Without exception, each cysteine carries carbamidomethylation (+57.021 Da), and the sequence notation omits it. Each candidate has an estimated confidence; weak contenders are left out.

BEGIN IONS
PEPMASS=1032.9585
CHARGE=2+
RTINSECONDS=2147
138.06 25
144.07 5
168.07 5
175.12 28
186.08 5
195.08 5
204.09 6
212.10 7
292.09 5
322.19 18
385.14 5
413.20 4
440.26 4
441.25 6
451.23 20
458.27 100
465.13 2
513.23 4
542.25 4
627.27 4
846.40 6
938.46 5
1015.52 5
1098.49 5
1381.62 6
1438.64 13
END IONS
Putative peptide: NPDGDKGPWCYTTDPSVR, 0.90
Mods: only the fixed ones | Formula: C88H129N25O31S | Calculated monoisotopic mass: 2063.9007 Da | Precursor error: +0.8 ppm | Intensity explained: 64% | Bonds covered: 7 of 17 | Protein match: Plasminogen (PLG, A0A9L0SQ87) | Residues: 495-512
Fragment ions: 175.12 is y1; 195.08 is b2-NH3; 212.10 is b2; 385.14 is int PDGD; 440.26 is y4-H2O; 441.25 is y4-NH3; 458.27 is y4; 513.23 is int PDGDK; 627.27 is b6; 938.46 is y8; 1098.49 is y9; 1381.62 is y11; 1438.64 is y12

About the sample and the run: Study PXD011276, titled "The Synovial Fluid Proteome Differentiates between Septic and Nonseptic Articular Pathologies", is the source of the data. Sample: Equus caballus. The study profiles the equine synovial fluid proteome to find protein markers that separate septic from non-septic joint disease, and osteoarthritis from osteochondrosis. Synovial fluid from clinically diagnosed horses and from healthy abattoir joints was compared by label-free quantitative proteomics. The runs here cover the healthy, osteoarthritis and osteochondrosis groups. Recorded for this sample: material: synovial fluid; health: osteochondrosis; extract: ProteoMiner low-abundance protein enrichment, on-bead tryptic digest. The proteins had been digested by trypsin. Mass spectrometer used: Q Exactive.